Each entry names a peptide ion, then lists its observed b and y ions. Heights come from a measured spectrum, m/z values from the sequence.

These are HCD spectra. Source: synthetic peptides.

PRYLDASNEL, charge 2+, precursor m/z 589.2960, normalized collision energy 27
132.10	24	y1
254.16	10	b2
261.14	9	y2
358.69	7	b6²⁺
375.19	6	y3
402.21	6	b7²⁺
459.23	33	b8²⁺
462.22	3	y4
523.75	100	b9²⁺
530.31	24	b4
533.26	4	y5
645.34	40	b5
716.37	46	b6
803.40	55	b7
917.45	98	b8
1046.49	56	b9

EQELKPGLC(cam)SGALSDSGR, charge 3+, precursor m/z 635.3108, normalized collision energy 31
175.12	8	y1
232.14	3	y2
258.11	11	b2
317.66	6	y6²⁺
319.17	48	y3
387.15	5	b3
434.20	19	y4
521.23	100	y5
634.32	61	y6
638.80	68	y13²⁺
702.85	38	y14²⁺
705.35	24	y7
759.39	11	y15²⁺
762.37	44	y8
782.40	3	b7
823.91	20	y16²⁺
849.41	59	y9
1009.44	20	y10
1122.52	5	y11
1179.54	6	y12
1276.59	31	y13

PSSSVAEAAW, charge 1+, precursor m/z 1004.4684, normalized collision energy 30
185.09	25	b2
205.10	17	y1
272.12	91	b3
276.13	15	y2
359.16	74	b4
458.22	88	b5
529.26	81	b6
547.25	8	y5
658.30	83	b7
729.34	100	b8
800.38	50	b9

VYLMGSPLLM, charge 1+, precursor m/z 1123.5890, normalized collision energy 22
263.14	5	y2
376.23	5	y3
473.28	100	y4
507.26	2	b4
560.31	11	y5
564.29	1	b5
617.33	12	y6
651.32	24	b6
748.37	20	y7
861.46	48	y8
974.54	75	b9
1024.52	1	y9

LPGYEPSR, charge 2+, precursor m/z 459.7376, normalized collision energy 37
175.12	8	y1
211.14	3	b2
262.15	1	y2
359.20	43	y3
403.20	26	y7²⁺
488.25	13	y4
651.31	26	y5
708.33	100	y6
805.38	22	y7

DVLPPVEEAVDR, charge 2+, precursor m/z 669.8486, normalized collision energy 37
175.12	32	y1
215.10	44	b2
290.15	2	y2
328.19	1	b3
389.21	3	y3
457.73	32	y8²⁺
460.25	14	y4
506.26	88	y9²⁺
589.29	19	y5
718.34	42	y6
817.41	29	y7
914.46	100	y8
1011.51	88	y9
1124.59	5	y10